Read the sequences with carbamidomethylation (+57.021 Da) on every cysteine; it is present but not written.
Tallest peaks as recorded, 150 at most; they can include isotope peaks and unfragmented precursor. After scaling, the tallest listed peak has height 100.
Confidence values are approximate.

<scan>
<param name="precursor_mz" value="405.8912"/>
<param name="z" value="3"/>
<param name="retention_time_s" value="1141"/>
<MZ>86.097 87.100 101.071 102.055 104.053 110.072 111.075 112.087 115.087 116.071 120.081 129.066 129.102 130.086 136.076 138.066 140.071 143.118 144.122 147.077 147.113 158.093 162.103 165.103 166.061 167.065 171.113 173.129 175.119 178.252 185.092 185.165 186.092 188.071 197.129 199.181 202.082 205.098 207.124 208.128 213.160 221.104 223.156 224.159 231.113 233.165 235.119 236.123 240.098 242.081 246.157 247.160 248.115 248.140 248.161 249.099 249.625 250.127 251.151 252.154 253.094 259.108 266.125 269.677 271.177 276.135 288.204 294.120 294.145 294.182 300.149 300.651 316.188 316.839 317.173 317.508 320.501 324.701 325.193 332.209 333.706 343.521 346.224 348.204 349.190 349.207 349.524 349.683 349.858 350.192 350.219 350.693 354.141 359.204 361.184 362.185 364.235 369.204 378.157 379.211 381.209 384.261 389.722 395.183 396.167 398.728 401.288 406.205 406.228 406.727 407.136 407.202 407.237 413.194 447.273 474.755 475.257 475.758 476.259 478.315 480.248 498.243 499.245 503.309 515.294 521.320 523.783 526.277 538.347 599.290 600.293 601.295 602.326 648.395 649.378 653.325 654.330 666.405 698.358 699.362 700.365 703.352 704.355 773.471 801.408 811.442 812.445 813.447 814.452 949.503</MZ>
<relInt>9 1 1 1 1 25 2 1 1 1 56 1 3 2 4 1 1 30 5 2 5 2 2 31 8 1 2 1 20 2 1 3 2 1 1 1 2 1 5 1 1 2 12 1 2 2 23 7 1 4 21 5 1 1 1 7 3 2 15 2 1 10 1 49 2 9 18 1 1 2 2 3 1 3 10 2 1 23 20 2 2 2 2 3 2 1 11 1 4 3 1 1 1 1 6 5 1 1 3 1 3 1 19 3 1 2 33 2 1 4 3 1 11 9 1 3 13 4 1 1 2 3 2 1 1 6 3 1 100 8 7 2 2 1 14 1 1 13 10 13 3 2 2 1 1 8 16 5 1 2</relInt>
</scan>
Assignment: GIPHLVTHDAR
Match confidence: very high
Matched intensity: 19%
Bonds covered: 9 of 10
Observed mass: 1214.652 Da
Ions assigned: 175.119: y1 | 246.157: y2 | 361.184: y3 | 498.243: y4 | 249.625: y4++ | 599.290: y5 | 300.149: y5++ | 698.358: y6 | 349.683: y6++ | 811.442: y7 | 474.755: y8++ | 316.839: y8+++ | 349.190: y9+++ | 171.113: b2 | 158.093: y1-NH3 | 143.118: a2 | 86.097: L/I immonium | 110.072: H immonium | 112.087: R-NH3 immonium | 87.100: L/I immonium 13C | 111.075: H immonium 13C | 144.122: a2 13C | 247.160: y2 13C | 248.161: y2 13C2 | 250.127: y4++ 13C | 499.245: y4 13C

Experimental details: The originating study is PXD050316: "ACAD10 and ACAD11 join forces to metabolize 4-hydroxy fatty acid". Material from Homo sapiens was analysed. Sample conditions: material: cell lysate affinity pull-down; extract: anti-HA pull-down. Proteolysis was carried out with trypsin. Acquired on Orbitrap Fusion Lumos with HCD.